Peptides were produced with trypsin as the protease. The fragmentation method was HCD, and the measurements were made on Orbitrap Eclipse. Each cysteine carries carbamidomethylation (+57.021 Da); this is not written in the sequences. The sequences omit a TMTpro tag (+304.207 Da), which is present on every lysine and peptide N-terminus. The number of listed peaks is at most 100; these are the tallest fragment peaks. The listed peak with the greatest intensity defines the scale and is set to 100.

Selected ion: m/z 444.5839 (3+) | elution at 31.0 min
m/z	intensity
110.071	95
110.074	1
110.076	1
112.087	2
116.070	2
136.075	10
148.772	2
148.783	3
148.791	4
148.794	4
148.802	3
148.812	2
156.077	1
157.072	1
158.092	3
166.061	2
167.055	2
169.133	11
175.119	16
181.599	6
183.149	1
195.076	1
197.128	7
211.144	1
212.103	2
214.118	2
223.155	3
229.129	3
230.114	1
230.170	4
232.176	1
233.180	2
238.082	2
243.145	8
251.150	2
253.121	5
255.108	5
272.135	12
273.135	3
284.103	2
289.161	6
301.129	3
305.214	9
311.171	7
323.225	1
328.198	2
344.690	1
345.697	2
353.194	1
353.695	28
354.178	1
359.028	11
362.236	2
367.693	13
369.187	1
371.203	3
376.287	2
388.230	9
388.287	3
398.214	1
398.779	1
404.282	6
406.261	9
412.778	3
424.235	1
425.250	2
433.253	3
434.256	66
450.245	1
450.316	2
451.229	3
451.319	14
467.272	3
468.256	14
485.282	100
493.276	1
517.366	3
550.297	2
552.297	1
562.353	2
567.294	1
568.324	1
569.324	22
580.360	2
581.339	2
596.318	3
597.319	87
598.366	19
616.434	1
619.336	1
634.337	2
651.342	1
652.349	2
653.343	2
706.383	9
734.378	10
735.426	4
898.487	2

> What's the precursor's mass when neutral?
Using (m/z − 1.00728) × 3, the mass is 1330.730 Da.

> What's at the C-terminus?
R, that is, arginine.

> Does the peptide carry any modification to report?
No modification to report.

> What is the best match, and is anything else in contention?
EYHLPVNR - confident, 99%

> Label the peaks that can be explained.
485.282  y4
110.071  Imm-H
597.319  b2
434.256  b1
569.324  a2
598.366  y5
175.119  y1
468.256  y4-NH3
367.693  b3²⁺
272.135  y2-NH3
169.133  PV-CO internal
734.378  b3
136.075  Imm-Y
388.230  y3
305.214  cleaved tag
406.261  a1
706.383  a3
243.145  y4²⁺
197.128  PV internal
311.171  PVN internal
289.161  y2
735.426  y6
158.092  y1-NH3
223.155  HL-CO internal
467.272  y4-H2O
301.129  YH internal
371.203  y3-NH3
273.135  YH-CO internal
251.150  HL internal
214.118  VN internal
581.339  y5-NH3
898.487  y7
112.087  Imm-R-NH3
211.144  LP internal
183.149  LP-CO internal
424.235  b4²⁺

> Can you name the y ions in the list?
y1, y2, y3, y4, y5, y6 and y7.

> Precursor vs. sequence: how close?
The error is -1.5 ppm relative to the theoretical m/z of 444.5846.

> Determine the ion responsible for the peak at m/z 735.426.
mz=735.426; ion=y6; description=the last 6 residues (HLPVNR), charge 1+

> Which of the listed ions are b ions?
b1, b2, b3 and b4.